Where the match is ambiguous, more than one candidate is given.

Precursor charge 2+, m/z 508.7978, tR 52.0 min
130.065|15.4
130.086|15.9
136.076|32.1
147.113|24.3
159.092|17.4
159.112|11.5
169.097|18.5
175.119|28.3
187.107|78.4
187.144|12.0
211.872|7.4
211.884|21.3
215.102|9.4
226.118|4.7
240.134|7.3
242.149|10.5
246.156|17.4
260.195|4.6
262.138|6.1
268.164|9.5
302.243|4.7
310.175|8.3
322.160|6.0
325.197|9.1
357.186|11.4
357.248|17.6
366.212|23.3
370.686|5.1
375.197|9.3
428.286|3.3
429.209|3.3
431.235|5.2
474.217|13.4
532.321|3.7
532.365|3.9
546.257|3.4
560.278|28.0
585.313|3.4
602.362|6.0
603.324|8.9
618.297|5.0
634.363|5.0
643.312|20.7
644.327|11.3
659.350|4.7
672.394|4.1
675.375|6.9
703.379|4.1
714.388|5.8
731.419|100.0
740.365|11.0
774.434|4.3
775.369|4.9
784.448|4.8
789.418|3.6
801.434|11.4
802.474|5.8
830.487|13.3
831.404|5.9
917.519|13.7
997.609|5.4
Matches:
- VSVPARPYK (0.99)
Backbone bonds with an ion: 6 of 8 | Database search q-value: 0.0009 | Taxon: Mus musculus
Peak annotations:
- y1-NH3, 130.086
- immonium Y, 136.076
- y1, 147.113
- a2, 159.112
- b2-H2O, 169.097
- b2, 187.107
- b3-H2O, 268.164
- y2, 310.175
- int PAR, 325.197
- y6++, 366.212
- int PARPY, 585.313
- y5, 634.363
- y6-NH3, 714.388
- y6, 731.419
- y7, 830.487
- y8, 917.519

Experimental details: This sample is of Mus musculus origin. The study asks which proteins interact with the ubiquitin ligase Uhrf2 in hepatocytes, since Uhrf2 regulates liver regeneration. AML12 cells with doxycycline-inducible Uhrf2-BioID were biotin-labelled, some also treated with the proteasome inhibitor MG-132, and biotinylated proteins were pulled down with streptavidin for mass spectrometry. The sample: strain: AML12; material: hepatocyte cell line cells; genotype: doxycycline-inducible Uhrf2-BioID; treatment: doxycycline + MG-132; dose: doxycycline 10 ug/ml, MG-132 5 uM; medium: DMEM, 10% FBS, 1% penicillin/streptomycin, 50 uM biotin; extract: streptavidin pull-down of biotinylated proteins. Digestion of the proteins employed trypsin. The peptides were measured on Q Exactive HF.